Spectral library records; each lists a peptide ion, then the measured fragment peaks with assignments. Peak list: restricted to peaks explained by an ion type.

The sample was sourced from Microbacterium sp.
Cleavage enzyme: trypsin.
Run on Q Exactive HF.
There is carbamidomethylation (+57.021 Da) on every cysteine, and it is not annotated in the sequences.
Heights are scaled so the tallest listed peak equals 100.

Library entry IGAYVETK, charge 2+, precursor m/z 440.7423
[86.097, 100] = imm L/I
[767.394, 14] = y7
[171.114, 10] = b2
[129.103, 9] = y1-H2O
[248.161, 5] = y2
[377.204, 4] = y3
[292.128, 3] = int(GAY)
[84.081, 3] = imm K-NH3
[639.332, 3] = y5
[476.272, 3] = y4
[143.118, 3] = a2
Probability correct: 0.99